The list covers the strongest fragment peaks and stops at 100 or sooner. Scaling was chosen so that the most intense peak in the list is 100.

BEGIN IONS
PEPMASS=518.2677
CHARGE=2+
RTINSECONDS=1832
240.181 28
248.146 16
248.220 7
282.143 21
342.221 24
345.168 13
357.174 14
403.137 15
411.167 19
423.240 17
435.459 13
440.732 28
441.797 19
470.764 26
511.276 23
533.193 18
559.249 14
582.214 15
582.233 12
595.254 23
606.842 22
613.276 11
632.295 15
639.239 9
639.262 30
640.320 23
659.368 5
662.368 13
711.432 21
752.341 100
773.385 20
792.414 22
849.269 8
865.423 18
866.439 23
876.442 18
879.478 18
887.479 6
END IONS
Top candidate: VAILGMGC(cam)SK
Reliability: probable, 90%
Other possibilities: n/a
Calculated monoisotopic mass: 1034.5253 Da; Intensity explained: 21%; Cleavages seen: 4 of 9; Species: Caulobacter vibrioides
Peak identities:
y(5)	582.233
y(6)	639.262
y(7)	752.341
y(8)	865.423

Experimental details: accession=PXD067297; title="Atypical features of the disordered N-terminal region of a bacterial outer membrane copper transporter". Species sampled: Caulobacter vibrioides NA1000. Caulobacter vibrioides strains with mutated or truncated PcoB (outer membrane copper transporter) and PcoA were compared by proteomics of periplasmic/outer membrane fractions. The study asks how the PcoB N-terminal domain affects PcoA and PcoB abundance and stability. The peptides result from digestion with trypsin. These spectra were measured on timsTOF Pro.